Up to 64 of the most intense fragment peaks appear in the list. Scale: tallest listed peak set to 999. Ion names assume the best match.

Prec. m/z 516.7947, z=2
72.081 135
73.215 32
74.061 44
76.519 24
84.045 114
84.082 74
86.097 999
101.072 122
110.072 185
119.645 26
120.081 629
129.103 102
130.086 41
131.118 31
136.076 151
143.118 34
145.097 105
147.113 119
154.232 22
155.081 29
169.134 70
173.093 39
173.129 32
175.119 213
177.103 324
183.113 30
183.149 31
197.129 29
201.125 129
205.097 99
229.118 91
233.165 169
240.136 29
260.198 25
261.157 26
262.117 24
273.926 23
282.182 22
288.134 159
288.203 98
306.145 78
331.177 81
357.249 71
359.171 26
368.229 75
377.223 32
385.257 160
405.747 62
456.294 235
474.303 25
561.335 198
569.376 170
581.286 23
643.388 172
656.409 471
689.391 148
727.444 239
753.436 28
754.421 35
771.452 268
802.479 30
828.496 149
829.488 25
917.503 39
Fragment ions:
| m/z | ion |
|---|---|
| 74.06 | imm(T) |
| 86.10 | imm(L/I) |
| 120.08 | imm(F) |
| 145.10 | internal-TA-CO |
| 155.08 | internal-TA-H2O |
| 173.09 | internal-TA |
| 173.13 | internal-SL-CO |
| 175.12 | y1 |
| 177.10 | a2 |
| 183.11 | internal-SL-H2O |
| 201.13 | internal-SL |
| 205.10 | b2 |
| 282.18 | internal-LAP |
| 288.13 | b3-H2O |
| 288.20 | y2 |
| 306.15 | b3 |
| 359.17 | b4-H2O |
| 368.23 | y3-NH3 |
| 385.26 | y3 |
| 405.75 | y8-H2O++ |
| 456.29 | y4 |
| 569.38 | y5 |
| 656.41 | y6 |
| 727.44 | y7 |
| 828.50 | y8 |
Best hit: GFTASLAPIR (0.99)
Error: -1.5 ppm; Cleavages seen: 8 of 9; From protein: 1-Acylglycerol-3-phosphate O-acyltransferase 3, isoform E (Agpat3, D5AEK7); Residues the ladder does not order: G1-F2

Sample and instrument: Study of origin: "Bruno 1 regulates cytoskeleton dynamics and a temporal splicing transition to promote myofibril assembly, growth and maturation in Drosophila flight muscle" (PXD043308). The sample under study is from Drosophila melanogaster. Experimental condition: material: flight muscle. The peptides come from proteins digested with trypsin. Which instrument and fragmentation? Q Exactive HF and HCD.